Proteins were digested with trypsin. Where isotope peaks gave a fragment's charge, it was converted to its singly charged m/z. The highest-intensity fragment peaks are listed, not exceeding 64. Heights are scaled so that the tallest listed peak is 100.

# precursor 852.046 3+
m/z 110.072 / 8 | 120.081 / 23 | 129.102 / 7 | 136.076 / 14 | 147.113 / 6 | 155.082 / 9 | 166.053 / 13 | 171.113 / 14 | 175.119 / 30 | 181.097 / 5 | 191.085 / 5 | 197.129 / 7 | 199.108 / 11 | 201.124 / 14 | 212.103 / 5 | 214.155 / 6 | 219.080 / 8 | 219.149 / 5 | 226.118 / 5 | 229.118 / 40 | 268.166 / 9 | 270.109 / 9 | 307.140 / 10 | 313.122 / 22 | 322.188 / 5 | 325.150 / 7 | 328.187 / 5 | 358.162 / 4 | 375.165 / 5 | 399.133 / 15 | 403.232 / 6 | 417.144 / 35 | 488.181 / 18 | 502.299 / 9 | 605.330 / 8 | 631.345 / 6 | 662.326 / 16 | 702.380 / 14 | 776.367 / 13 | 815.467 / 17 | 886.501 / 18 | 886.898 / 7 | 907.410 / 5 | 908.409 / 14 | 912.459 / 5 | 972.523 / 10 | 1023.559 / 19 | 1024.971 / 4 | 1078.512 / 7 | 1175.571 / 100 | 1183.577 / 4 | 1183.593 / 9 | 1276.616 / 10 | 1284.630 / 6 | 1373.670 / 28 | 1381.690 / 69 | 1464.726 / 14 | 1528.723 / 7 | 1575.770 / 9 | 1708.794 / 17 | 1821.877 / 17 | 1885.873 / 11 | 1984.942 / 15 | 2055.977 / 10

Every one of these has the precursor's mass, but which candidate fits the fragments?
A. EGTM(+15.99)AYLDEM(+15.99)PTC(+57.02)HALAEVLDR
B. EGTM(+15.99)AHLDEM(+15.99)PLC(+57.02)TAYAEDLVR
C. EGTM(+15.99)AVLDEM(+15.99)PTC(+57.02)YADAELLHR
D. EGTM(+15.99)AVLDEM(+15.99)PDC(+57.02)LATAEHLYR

Candidate A.

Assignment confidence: high
Marked peaks:
ion	m/z
H immonium	110.072
Y immonium	136.076
y1	175.119
b3-H2O	270.109
HAL internal	322.188
VLD internal	328.187
LDE internal	358.162
y3	403.232
b4-H2O	417.144
b5-H2O	488.181
y4	502.299
y5	631.345
y6	702.380
y7	815.467
y8	886.501
y15²⁺	886.898
y9	1023.559
y17²⁺	1024.971
y10	1183.593
y11	1284.630
y12	1381.690
y13-CH4SO	1464.726
y13	1528.723
y15-CH4SO	1708.794
y16-CH4SO	1821.877
y16	1885.873
y17-CH4SO	1984.942
y18-CH4SO	2055.977